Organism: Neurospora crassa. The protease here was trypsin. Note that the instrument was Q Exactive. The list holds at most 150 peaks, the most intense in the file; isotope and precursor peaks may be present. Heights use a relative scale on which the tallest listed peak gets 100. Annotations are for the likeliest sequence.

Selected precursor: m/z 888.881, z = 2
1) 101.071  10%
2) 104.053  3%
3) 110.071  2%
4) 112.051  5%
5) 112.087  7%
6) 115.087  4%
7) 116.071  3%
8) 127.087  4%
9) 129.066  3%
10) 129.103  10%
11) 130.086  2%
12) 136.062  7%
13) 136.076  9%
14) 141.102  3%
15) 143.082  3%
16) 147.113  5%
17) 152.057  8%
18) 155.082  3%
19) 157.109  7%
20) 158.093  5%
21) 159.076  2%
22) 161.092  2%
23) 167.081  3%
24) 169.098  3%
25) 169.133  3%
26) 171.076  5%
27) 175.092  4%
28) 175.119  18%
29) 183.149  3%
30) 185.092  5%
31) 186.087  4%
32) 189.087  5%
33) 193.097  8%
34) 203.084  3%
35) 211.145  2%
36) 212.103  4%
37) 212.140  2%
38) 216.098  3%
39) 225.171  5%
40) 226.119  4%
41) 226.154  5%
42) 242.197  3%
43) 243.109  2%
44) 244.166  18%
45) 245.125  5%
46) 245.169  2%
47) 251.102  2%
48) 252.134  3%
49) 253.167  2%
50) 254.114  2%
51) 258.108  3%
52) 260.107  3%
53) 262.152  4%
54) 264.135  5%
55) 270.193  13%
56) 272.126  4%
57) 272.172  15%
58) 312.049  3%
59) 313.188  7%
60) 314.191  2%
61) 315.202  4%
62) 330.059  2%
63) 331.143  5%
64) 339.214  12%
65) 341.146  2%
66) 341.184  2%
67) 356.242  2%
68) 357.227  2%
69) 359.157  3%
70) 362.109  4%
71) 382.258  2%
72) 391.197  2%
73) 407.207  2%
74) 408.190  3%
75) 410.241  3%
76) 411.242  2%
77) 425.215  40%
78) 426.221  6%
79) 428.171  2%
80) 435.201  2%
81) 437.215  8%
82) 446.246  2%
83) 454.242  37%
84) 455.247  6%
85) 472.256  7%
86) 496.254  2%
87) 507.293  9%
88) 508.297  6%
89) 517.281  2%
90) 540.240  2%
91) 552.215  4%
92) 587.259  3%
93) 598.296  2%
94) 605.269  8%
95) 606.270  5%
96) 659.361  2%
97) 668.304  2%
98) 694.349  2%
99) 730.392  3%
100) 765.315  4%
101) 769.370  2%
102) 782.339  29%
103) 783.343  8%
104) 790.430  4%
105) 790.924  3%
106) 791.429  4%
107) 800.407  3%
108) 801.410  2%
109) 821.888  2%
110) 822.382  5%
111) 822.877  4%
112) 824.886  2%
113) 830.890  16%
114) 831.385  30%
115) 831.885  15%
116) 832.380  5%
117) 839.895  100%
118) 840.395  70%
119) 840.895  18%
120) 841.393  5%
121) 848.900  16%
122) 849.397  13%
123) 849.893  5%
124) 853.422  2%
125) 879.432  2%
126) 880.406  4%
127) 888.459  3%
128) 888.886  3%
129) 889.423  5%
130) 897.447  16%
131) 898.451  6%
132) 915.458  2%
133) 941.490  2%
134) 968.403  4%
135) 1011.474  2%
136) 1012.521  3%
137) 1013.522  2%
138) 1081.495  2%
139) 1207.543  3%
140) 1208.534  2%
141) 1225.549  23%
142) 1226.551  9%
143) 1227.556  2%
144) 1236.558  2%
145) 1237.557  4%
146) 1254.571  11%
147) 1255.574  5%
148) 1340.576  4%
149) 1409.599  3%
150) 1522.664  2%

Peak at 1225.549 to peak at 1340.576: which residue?
Observed 115.027, residue mass 115.027, matched to aspartate (D).

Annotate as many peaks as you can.
175.119 y1, 262.152 y2, 425.215 y3, 540.240 y4, 668.304 y5, 782.339 y6, 968.403 y8, 1081.495 y9, 1225.549 y11, 1340.576 y12, 270.193 b2, 552.215 b4, 880.406 b8, 157.109 y1-H2O, 158.093 y1-NH3, 245.125 y2-NH3, 407.207 y3-H2O, 408.190 y3-NH3, 765.315 y6-NH3, 1207.543 y11-H2O, 1409.599 y13-H3PO4, 1522.664 y14-H3PO4, 253.167 b2-NH3, 339.214 b3-H3PO4, 454.242 b4-H3PO4, 598.296 b6-H3PO4, 897.447 b9-H3PO4, 1011.474 b10-H3PO4, 1254.571 b12-H3PO4, 242.197 a2, 839.895 p-H3PO4++, 888.886 p++, 243.109 int(NQ), 251.102 int(YS), 101.071 Q immonium, 112.087 R-NH3 immonium, 136.076 Y immonium, 426.221 y3 M+1, 455.247 b4-H3PO4 M+1, 783.343 y6 M+1, 840.395 p-H3PO4++ M+1, 840.895 p-H3PO4++ M+2, 841.393 p-H3PO4++ M+3, 898.451 b9-H3PO4 M+1, 1226.551 y11 M+1, 1227.556 y11 M+2, 1255.574 b12-H3PO4 M+1

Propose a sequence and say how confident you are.
RLS[Phospho]DGSIADNQDYSR 0.99

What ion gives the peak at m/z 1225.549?
The ion observed at m/z 1225.549 is y11. It represents the last 11 residues (GSIADNQDYSR), charge 1+.

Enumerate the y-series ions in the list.
y1, y2, y3, y4, y5, y6, y8, y9, y11 and y12.